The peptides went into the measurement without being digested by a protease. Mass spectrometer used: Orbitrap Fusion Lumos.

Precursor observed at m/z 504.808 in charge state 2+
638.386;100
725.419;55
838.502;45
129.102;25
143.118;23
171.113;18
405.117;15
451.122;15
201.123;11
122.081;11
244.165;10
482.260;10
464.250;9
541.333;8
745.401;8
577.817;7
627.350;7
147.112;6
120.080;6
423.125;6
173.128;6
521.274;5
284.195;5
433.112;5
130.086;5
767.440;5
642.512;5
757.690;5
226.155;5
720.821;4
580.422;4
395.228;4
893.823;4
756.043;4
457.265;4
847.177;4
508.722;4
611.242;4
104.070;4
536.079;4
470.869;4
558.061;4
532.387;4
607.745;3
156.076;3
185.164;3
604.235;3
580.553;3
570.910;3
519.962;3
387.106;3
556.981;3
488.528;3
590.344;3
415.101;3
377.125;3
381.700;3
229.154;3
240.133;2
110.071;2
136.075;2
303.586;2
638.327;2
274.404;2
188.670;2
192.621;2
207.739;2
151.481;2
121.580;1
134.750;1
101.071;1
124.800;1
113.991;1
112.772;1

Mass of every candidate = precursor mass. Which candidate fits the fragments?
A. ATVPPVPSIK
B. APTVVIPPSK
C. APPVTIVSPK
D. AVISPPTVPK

D, which is AVISPPTVPK.

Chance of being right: 0.99
Fragment annotation: {"y1+ +K": 147.112, "y2+ +P": 244.165, "y5+ +PTV": 541.333, "y6+ +P": 638.386, "y7+ +S": 725.419, "y8+ +I": 838.502, "b2+ +AV": 171.113, "b3+ +I": 284.195, "y1-H2O+": 129.102, "y1-NH3+": 130.086, "y2-H2O+": 226.155, "a2+": 143.118, "int. IS-CO": 173.128, "int. IS": 201.123, "int. ISPP": 395.228}